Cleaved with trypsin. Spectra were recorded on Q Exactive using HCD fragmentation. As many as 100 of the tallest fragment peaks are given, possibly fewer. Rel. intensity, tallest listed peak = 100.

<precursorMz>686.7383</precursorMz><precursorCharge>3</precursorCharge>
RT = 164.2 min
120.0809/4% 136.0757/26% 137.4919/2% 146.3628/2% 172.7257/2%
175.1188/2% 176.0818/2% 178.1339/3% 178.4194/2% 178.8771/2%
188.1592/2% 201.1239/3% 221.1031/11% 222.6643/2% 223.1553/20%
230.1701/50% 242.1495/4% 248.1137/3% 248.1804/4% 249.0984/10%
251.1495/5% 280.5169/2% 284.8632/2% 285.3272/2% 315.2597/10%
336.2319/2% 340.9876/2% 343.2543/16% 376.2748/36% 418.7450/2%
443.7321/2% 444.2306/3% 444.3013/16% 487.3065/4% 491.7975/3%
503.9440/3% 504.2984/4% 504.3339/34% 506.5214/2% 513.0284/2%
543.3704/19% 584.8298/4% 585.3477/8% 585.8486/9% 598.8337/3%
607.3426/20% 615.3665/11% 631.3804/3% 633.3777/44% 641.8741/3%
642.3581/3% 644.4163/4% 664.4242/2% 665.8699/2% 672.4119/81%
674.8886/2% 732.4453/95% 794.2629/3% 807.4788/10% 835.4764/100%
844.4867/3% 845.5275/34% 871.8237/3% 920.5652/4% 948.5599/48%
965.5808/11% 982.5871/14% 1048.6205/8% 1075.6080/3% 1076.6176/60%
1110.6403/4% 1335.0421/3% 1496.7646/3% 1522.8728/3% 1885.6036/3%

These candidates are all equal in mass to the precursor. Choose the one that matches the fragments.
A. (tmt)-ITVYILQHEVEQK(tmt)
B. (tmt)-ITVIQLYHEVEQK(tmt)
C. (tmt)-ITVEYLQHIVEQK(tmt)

Selected: C, (tmt)-ITVEYLQHIVEQK(tmt). Match counts for b and y ions: 7 for A, 7 for B and 16 for C.

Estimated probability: 99%
Interpreted peaks: 376.2748 y1 | 504.3339 y2 | 633.3777 y3 | 732.4453 y4 | 845.5275 y5 | 982.5871 y6 | 491.7975 y6²⁺ | 1110.6403 y7 | 343.2543 b1 | 444.3013 b2 | 543.3704 b3 | 672.4119 b4 | 835.4764 b5 | 948.5599 b6 | 1076.6176 b7 | 607.3426 b8²⁺ | 487.3065 y2-NH3 | 615.3665 y3-H2O | 598.8337 b8-NH3²⁺ | 315.2597 a1 | 644.4163 a4 | 807.4788 a5 | 920.5652 a6 | 1048.6205 a7 | 201.1239 TV internal | 223.1553 HI-CO internal | 242.1495 LQ internal | 251.1495 HI internal | 136.0757 immonium Y | 230.1701 whole tag